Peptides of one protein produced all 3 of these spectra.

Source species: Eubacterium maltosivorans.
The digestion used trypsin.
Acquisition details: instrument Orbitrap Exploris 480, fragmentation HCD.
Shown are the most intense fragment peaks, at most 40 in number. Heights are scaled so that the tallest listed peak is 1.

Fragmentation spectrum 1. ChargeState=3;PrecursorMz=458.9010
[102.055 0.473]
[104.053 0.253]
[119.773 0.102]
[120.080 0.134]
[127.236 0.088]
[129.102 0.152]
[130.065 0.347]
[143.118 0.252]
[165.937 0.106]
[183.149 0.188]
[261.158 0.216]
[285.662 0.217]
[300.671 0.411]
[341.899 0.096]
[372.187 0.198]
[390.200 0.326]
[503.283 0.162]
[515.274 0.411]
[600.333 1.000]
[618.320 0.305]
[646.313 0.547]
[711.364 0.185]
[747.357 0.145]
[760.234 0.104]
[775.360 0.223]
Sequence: GRIMGMEPIEGGK - firm, 99%
Peak annotations:
- 600.333: y6
- 646.313: b6
- 102.055: immonium E
- 300.671: y6²⁺
- 515.274: b5
- 390.200: y4
- 618.320: a6
- 104.053: immonium M
- 775.360: b7
- 261.158: y3
- 372.187: y4-H2O
- 711.364: y7-H2O
- 503.283: y5
- 129.102: y1-H2O

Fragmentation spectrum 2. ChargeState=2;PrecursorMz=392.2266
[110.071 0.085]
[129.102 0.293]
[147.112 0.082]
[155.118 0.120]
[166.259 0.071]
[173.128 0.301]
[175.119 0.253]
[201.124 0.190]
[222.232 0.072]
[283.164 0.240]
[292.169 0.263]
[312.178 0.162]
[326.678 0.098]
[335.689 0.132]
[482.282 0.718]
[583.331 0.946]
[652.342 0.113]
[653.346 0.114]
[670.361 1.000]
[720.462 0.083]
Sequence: LSTGLHR - firm, 98%
Peak annotations:
- 670.361: y6
- 583.331: y5
- 482.282: y4
- 173.128: a2
- 292.169: y5²⁺
- 175.119: y1
- 283.164: y5-H2O²⁺
- 201.124: b2
- 312.178: y2
- 335.689: y6²⁺
- 653.346: y6-NH3
- 326.678: y6-H2O²⁺
- 110.071: immonium H

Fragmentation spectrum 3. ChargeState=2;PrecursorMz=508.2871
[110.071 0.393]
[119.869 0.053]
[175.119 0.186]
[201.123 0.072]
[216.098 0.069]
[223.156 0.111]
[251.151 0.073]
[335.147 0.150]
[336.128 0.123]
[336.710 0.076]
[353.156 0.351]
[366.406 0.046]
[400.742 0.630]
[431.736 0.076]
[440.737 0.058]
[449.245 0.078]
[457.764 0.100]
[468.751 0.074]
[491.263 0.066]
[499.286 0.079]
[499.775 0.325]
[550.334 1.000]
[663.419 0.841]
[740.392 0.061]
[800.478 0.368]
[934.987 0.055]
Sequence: TNHIYVLR - firm, 99%
Peak annotations:
- 550.334: y4
- 663.419: y5
- 400.742: y6²⁺
- 110.071: immonium H
- 800.478: y6
- 353.156: b3
- 499.775: precursor-NH3²⁺
- 175.119: y1
- 335.147: b3-H2O
- 336.128: b3-NH3
- 223.156: int. HI-CO
- 457.764: y7²⁺
- 499.286: precursor-H2O²⁺
- 251.151: int. HI
- 216.098: b2

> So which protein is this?
Elongation factor G (fusA, A0A4P9CBN8).

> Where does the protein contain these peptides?
TNHIYVLR (347-354), LSTGLHR (418-424), GRIMGMEPIEGGK (624-636).

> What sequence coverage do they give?
4%, that is 28 of 694 residues.